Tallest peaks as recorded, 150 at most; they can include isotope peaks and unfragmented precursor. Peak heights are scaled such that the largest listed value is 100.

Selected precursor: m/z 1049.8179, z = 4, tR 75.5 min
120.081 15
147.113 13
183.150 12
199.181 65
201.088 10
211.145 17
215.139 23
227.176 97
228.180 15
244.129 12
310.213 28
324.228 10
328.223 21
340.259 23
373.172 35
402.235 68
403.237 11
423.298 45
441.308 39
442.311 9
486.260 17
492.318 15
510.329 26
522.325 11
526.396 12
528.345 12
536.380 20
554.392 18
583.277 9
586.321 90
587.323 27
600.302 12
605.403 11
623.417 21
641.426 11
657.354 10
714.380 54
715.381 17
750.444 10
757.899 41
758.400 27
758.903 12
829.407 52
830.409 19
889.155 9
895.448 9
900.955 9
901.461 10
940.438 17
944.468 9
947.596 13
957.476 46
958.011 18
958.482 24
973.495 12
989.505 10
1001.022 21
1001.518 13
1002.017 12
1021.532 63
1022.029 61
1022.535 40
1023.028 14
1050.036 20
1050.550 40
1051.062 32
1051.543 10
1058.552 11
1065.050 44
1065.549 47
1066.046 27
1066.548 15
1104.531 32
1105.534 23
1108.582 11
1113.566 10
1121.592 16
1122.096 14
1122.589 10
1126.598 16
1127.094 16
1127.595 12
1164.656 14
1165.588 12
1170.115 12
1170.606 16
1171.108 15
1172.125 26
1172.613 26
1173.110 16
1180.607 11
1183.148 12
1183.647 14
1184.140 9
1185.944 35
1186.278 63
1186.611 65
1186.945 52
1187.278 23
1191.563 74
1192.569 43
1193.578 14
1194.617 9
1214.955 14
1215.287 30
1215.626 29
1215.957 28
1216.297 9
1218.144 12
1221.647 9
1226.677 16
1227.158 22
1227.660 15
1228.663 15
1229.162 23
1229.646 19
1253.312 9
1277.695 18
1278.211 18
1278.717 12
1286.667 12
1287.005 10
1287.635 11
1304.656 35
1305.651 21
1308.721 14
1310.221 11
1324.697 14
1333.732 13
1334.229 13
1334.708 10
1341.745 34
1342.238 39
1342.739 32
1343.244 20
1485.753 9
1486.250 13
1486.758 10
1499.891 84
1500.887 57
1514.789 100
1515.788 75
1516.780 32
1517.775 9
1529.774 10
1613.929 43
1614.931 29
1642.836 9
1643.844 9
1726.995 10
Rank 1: LLLTLSPPEAAADLHRPLAQSM[Oxidation]VLQPLLSFQDGAPSPGTK, 90%
PTMs: oxidation on M22; Theoretical neutral mass: 4195.2351 Da; Error: +1.8 ppm; Species: Danio rerio; Precursor neutral mass: 4195.242 Da; Order taken from the database: P7-L24, P26-L27, P35-S36, P37-T39
Peak labels:
ion	m/z
immonium F	120.08
y1	147.11
int PL-CO	183.15
a2	199.18
int EA	201.09
int PL	211.15
int LT	215.14
b2	227.18
b2 M+1	228.18
int LLT-H2O	310.21
int PLL	324.23
int LLT	328.22
b3	340.26
y4	402.24
y4 M+1	403.24
b4-H2O	423.30
b4	441.31
b4 M+1	442.31
a5	526.40
b5-H2O	536.38
b5	554.39
y6	586.32
y6 M+1	587.32
b6-H2O	623.42
b6	641.43
y7	657.35
y8	714.38
y8 M+1	715.38
y15^2	757.90
y15^2 M+1	758.40
y15^2 M+2	758.90
y9	829.41
y9 M+1	830.41
y10-NH3	940.44
y10	957.48
y10 M+1	958.48
y11	1104.53
y11 M+1	1105.53
y34^3	1185.94
y34^3 M+1	1186.28
y34^3 M+2	1186.61
y34^3 M+3	1186.95
y12	1191.56
y12 M+1	1192.57
y12 M+2	1193.58
y35^3	1214.96
y35^3 M+1	1215.29
y35^3 M+2	1215.63
y35^3 M+3	1215.96
b24^2	1277.70
y13-NH3	1287.64
y13	1304.66
y13 M+1	1305.65
b25^2	1341.75
b25^2 M+1	1342.24
b25^2 M+2	1342.74
b25^2 M+3	1343.24
y15	1514.79
y15 M+1	1515.79
y15 M+2	1516.78
y15 M+3	1517.78
y16	1642.84
y16 M+1	1643.84
Likely interfering peptide: TAAEINPNDLLLQALYLVK (2+), giving b3 244.13, b4 373.17, b5 486.26, b6 600.30, y8 947.60, y13 1499.89, y14 1613.93

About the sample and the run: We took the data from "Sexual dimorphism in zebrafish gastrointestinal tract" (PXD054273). Organism: Danio rerio. Conditions of this sample: material: gastrointestinal tract. Proteolysis: trypsin. Fragmentation by HCD; spectra measured on Q Exactive HF.